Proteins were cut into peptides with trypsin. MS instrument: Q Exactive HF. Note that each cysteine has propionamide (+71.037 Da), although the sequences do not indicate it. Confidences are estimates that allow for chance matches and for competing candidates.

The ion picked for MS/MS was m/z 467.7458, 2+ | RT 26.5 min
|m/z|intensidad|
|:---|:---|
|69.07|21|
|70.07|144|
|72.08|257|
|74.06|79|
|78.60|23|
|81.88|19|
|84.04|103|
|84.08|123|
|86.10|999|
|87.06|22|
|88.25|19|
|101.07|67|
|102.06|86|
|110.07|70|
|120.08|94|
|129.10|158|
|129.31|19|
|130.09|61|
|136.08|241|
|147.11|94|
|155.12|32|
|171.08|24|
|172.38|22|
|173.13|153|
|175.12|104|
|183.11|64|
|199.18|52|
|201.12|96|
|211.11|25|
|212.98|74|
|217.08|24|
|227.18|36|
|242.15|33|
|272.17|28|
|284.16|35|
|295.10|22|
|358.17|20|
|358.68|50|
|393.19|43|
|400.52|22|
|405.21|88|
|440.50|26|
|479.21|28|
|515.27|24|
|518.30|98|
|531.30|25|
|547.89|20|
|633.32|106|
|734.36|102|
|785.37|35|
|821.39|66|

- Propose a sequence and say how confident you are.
  LSTDITER
Probability correct: 99%
Not ruled out: none in contention

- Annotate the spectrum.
  immonium L/I = 86.10, a2 = 173.13, y5 = 633.32, y1 = 175.12, immonium E-18 = 84.04, y6 = 734.36, y4 = 518.30, b2 = 201.12, y3 = 405.21, immonium E = 102.06, immonium T = 74.06, y7 = 821.39, b2-18 = 183.11, y6-18^2 = 358.68, b3-18 = 284.16, internal TD = 217.08

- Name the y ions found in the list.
  y1, y3, y4, y5, y6 and y7.

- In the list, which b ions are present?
  b2.

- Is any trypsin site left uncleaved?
  No missed sites.

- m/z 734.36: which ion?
  The ion y6 accounts for m/z 734.36: the last 6 residues (TDITER), charge 1+.